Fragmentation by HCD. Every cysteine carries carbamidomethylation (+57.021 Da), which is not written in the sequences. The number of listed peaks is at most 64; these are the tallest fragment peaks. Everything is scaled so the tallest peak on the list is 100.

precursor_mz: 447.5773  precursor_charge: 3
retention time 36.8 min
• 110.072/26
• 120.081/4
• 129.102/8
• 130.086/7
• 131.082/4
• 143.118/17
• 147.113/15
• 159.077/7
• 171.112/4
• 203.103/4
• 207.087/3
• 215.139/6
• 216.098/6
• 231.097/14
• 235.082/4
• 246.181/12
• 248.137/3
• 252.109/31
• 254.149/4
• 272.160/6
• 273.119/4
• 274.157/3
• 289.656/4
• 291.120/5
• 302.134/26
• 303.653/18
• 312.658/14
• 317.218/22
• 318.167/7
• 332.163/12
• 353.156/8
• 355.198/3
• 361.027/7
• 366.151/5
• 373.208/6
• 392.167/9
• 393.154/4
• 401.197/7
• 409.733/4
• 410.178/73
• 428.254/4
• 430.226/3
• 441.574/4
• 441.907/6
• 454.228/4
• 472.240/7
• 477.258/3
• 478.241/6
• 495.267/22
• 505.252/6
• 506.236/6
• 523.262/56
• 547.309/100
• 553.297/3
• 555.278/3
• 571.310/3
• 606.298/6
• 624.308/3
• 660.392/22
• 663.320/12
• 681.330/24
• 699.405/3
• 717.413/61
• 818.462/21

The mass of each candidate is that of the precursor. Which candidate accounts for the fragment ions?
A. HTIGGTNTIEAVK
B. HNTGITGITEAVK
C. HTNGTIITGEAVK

B - HNTGITGITEAVK. Matched b and y ions: 6 for A, 16 for B and 8 for C.

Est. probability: 99%
Matched peaks: immonium H 110.07, y1-H2O 129.10, y1-NH3 130.09, int TG-CO 131.08, int GI-CO 143.12, y1 147.11, int TG 159.08, int GI 171.11, int TE-CO 203.10, int IT 215.14, int NT 216.10, int TE 231.10, b2-NH3 235.08, y2 246.18, b2 252.11, int TGI-H2O 254.15, int TGI 272.16, int NTG 273.12, y5 2+ 274.16, int TEA 302.13, b6-H2O 2+ 303.65, b6 2+ 312.66, y3 317.22, b7-H2O 2+ 332.16, b3 353.16, int TGIT 373.21, b4-H2O 392.17, b4-NH3 393.15, y8 2+ 409.73, b4 410.18, y4-H2O 428.25, p-H2O 3+ 441.57, p-H2O 3+ M+1 441.91, a5 495.27, b5-H2O 505.25, b5-NH3 506.24, b5 523.26, y5 547.31, b6-H2O 606.30, b6 624.31, y6 660.39, b7-H2O 663.32, b7 681.33, y7-H2O 699.41, y7 717.41, y8 818.46